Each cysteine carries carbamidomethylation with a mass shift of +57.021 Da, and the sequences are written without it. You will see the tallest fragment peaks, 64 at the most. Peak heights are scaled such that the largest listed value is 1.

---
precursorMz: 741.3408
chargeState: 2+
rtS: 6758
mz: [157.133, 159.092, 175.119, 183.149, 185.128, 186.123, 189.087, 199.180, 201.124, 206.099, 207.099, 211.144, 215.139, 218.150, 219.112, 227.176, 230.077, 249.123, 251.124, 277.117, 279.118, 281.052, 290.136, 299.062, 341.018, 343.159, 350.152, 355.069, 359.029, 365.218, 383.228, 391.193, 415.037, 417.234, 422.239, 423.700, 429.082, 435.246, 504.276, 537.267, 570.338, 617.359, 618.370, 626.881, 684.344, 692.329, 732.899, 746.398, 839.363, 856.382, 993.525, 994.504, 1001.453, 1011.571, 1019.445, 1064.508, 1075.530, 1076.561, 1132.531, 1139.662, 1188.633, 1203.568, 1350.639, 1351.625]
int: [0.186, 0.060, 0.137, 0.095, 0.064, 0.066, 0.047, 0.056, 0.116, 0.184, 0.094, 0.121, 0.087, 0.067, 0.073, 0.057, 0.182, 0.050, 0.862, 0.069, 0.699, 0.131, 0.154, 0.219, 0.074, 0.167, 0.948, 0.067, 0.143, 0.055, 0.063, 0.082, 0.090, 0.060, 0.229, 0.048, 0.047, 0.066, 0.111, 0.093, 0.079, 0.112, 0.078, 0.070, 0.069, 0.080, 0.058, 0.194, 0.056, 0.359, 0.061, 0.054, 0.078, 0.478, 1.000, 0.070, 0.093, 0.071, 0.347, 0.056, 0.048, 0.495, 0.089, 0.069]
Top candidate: MFAIYDGFDGFAK [99%]
PTMs: none | Formula: C71H96N14O19S | Calculated mass: 1480.6697 Da | Mass error: -1.8 ppm | Matched intensity: 56% | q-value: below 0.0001 | Precursor neutral mass: 1480.667 Da | Order not shown by the fragments: D6-G7, A12-K13
Interpreted peaks: 218.150 [y2+ +AK], 365.218 [y3+ +F], 422.239 [y4+ +G], 537.267 [y5+ +D], 684.344 [y6+ +F], 856.382 [y8+ +DG], 1019.445 [y9+ +Y], 1132.531 [y10+ +I], 1203.568 [y11+ +A], 1350.639 [y12+ +F], 279.118 [b2+ +MF], 350.152 [b3+ +A], 201.124 [y2-NH3+], 839.363 [y8-NH3+], 251.124 [a2+], 157.133 [internal-AI-CO], 185.128 [internal-AI], 219.112 [internal-FA]

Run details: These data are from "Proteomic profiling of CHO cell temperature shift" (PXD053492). Organism(s): Cricetulus griseus. The proteins underwent trypsin digestion. Peptides were fragmented with HCD and the spectra were recorded on Orbitrap Eclipse.